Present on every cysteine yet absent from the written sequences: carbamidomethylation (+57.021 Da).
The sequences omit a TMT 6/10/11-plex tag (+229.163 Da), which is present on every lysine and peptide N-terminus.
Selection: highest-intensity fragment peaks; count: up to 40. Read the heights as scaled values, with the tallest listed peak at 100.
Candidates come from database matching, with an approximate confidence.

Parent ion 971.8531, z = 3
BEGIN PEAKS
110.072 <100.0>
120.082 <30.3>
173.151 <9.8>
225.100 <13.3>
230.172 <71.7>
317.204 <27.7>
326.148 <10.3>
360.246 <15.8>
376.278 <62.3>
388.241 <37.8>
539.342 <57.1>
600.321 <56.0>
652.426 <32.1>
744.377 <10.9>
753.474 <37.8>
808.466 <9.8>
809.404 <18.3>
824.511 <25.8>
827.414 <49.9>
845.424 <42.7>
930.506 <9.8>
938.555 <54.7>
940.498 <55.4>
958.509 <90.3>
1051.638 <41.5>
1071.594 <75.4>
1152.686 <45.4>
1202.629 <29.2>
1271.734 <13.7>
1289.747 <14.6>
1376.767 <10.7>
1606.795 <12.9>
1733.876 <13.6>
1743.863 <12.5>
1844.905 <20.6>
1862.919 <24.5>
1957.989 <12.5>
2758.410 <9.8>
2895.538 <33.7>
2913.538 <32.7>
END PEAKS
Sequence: SAPDGSTLLMSFTSHTINATLYK [0.99]
PTMs: only the fixed ones
Molecular formula: C124[13C]8H211N29[15N]2O40S
Precursor error: +0.5 ppm
Bonds covered: 17 of 22
Protein's organism: Cupriavidus necator
What each peak is:
110.072  immonium H
120.082  immonium F
225.100  int SH
230.172  intact tag
317.204  b1
326.148  int TSH
360.246  a2
376.278  y1
388.241  b2
539.342  y2
600.321  b4
652.426  y3
744.377  b6
753.474  y4
824.511  y5
827.414  b7-H2O
845.424  b7
938.555  y6
940.498  b8-H2O
958.509  b8
1051.638  y7
1071.594  b9
1152.686  y8
1202.629  b10
1271.734  y9-H2O
1289.747  y9
1606.795  b14-H2O
1743.863  b15-H2O
1844.905  b16-H2O
1862.919  b16
1957.989  b17-H2O
2913.538  p

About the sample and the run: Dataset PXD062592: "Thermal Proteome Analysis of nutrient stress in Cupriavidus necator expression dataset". The sample analysed here came from Cupriavidus necator H16. The sample was digested using trypsin. Spectrometer: Q Exactive. Where isotope peaks gave a fragment's charge, it was converted to its singly charged m/z.